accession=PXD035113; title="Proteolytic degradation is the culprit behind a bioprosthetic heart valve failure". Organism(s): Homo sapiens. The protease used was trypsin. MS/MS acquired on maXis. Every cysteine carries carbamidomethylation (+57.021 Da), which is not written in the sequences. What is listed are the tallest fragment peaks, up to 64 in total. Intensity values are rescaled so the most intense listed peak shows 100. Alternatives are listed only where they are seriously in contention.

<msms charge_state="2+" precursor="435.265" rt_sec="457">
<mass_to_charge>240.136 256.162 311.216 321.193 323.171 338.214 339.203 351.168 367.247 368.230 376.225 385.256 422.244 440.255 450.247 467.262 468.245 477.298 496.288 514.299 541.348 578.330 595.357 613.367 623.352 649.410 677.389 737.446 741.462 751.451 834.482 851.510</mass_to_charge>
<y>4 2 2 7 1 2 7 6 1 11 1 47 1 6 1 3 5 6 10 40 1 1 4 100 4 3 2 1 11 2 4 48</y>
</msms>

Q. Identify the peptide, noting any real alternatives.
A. QKVEPLR (0.99)

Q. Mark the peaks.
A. 613.367 [y5]; 385.256 [y3]; 514.299 [y4]; 741.462 [y6]; 368.230 [y3-NH3]; 496.288 [y4-H2O]; 339.203 [b3-NH3]; 468.245 [b4-NH3]; 595.357 [y5-H2O]; 240.136 [b2-NH3]; 467.262 [b4-H2O]; 677.389 [b6-H2O]; 338.214 [b3-H2O]; 367.247 [y3-H2O]

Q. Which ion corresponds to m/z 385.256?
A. m/z 385.256 is y3: the last 3 residues (PLR), charge 1+.

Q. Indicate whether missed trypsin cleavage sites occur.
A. The missed-cleavage count is 1, with no cut after K2.

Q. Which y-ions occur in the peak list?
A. y3, y4, y5 and y6.

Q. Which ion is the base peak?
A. The peak at m/z 613.367 is the ion y5, which here means the last 5 residues (VEPLR), charge 1+.